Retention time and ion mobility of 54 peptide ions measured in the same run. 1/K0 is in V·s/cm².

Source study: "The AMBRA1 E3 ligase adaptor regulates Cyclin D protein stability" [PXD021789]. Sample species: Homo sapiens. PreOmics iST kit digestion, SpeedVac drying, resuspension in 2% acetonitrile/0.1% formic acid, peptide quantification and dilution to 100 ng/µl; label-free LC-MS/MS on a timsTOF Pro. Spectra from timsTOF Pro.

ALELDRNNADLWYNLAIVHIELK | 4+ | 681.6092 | 33.9 min | 0.930
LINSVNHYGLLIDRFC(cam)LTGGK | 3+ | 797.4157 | 35.1 min | 1.039
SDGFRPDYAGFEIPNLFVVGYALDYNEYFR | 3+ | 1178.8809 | 42.3 min | 1.130
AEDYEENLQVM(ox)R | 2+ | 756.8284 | 13.0 min | 1.010
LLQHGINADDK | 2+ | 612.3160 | 6.8 min | 0.953
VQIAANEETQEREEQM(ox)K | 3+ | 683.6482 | 8.0 min | 0.910
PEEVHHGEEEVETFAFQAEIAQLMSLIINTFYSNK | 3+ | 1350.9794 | 47.0 min | 1.202
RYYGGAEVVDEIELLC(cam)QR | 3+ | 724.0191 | 26.8 min | 1.002
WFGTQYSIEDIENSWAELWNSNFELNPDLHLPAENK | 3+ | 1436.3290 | 43.5 min | 1.216
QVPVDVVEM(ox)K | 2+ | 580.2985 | 13.4 min | 0.899
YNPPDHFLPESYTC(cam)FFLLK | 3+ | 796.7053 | 33.0 min | 0.951
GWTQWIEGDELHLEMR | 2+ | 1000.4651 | 29.3 min | 1.229
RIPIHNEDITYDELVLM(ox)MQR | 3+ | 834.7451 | 24.0 min | 0.968
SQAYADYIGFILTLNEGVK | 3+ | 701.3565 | 37.4 min | 0.971
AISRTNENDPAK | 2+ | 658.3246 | 11.8 min | 0.971
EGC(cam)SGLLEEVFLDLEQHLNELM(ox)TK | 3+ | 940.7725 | 44.7 min | 1.031
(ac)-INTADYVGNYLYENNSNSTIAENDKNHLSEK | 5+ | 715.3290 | 23.8 min | 1.012
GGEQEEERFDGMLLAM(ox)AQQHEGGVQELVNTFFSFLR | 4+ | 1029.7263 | 45.1 min | 1.007
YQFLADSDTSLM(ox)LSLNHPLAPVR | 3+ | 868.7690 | 28.4 min | 1.085
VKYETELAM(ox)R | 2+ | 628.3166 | 9.1 min | 0.966
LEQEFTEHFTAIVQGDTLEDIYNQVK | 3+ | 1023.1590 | 32.7 min | 1.053
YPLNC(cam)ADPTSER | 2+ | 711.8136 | 11.5 min | 0.983
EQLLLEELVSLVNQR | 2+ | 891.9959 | 40.8 min | 1.135
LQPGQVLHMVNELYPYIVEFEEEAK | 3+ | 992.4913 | 43.6 min | 1.074
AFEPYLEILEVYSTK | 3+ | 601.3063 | 35.4 min | 0.885
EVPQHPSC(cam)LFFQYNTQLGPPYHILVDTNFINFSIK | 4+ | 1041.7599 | 37.0 min | 1.033
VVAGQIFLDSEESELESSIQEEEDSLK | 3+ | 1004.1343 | 34.9 min | 1.144
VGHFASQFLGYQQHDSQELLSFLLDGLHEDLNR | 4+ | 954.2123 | 38.7 min | 1.142
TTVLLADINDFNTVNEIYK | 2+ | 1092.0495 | 30.9 min | 1.237
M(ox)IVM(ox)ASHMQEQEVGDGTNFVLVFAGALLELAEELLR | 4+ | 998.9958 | 47.4 min | 1.160
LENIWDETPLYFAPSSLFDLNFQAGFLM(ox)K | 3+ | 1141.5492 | 45.2 min | 1.164
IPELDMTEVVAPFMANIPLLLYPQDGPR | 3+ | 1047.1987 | 46.6 min | 1.093
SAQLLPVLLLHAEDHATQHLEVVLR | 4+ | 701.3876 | 31.8 min | 0.993
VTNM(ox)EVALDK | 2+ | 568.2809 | 15.5 min | 0.891
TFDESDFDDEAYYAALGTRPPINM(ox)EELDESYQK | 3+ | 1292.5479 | 28.0 min | 1.133
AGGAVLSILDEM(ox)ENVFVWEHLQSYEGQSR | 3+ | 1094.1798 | 35.0 min | 1.076
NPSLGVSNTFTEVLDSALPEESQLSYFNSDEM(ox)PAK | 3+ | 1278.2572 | 36.9 min | 1.190
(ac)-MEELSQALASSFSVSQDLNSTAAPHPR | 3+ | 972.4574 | 37.9 min | 1.217
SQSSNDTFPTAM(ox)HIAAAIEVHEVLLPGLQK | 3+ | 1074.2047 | 30.5 min | 1.255
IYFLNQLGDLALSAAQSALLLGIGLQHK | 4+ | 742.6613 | 47.0 min | 1.018
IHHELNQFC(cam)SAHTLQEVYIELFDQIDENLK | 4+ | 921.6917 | 37.8 min | 0.998
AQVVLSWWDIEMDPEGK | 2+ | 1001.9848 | 32.5 min | 1.183
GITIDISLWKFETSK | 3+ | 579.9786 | 29.4 min | 0.893
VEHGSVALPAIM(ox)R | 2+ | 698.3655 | 15.2 min | 1.001
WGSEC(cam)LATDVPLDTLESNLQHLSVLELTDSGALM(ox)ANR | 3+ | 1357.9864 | 40.5 min | 1.218
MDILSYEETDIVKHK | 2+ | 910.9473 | 17.0 min | 1.138
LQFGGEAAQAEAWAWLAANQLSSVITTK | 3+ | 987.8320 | 44.4 min | 1.196
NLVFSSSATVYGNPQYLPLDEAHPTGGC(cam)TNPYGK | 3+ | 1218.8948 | 26.4 min | 1.122
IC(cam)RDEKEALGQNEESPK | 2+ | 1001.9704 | 15.4 min | 1.147
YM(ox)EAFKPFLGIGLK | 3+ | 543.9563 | 25.9 min | 0.858
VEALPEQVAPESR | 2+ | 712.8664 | 14.5 min | 0.990
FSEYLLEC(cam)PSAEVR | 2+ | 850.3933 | 22.0 min | 1.088
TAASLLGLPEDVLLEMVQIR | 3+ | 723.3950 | 44.6 min | 0.968
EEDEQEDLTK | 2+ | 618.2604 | 4.2 min | 0.932